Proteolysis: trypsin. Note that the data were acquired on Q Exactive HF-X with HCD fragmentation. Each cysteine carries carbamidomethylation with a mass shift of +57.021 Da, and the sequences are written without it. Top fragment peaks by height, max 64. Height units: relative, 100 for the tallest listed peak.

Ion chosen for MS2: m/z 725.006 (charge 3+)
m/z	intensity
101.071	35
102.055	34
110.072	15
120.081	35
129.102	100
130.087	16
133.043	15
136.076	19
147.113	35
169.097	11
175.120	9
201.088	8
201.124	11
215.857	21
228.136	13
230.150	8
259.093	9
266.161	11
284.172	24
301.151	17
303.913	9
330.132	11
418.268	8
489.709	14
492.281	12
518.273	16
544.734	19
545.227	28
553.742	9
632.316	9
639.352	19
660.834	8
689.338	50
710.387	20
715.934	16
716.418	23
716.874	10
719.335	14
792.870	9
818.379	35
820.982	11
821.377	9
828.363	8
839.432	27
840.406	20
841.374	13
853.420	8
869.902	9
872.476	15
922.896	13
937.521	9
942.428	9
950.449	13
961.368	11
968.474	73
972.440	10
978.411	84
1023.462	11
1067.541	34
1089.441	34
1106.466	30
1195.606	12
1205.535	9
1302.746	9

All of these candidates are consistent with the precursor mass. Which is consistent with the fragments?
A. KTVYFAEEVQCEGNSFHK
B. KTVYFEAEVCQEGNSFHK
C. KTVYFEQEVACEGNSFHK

Answer: A

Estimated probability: 99%
Peak identities: 147.113 (y1) | 284.172 (y2) | 518.273 (y4) | 632.316 (y5) | 689.338 (y6) | 818.379 (y7) | 978.411 (y8) | 489.709 (y8++) | 1106.466 (y9) | 553.742 (y9++) | 1205.535 (y10) | 841.374 (y14++) | 922.896 (y15++) | 972.440 (y16++) | 230.150 (b2) | 492.281 (b4) | 639.352 (b5) | 710.387 (b6) | 839.432 (b7) | 968.474 (b8) | 1067.541 (b9) | 1195.606 (b10) | 129.102 (y1-H2O) | 130.087 (y1-NH3) | 266.161 (y2-H2O) | 1089.441 (y9-NH3) | 544.734 (y9-H2O++) | 545.227 (y9-NH3++) | 719.335 (prec-NH3+++) | 201.088 (internal AE) | 201.124 (internal TV) | 228.136 (internal VQ) | 259.093 (internal EE) | 330.132 (internal AEE) | 101.071 (imm Q) | 102.055 (imm E) | 110.072 (imm H) | 120.081 (imm F) | 133.043 (imm C(cam)) | 136.076 (imm Y)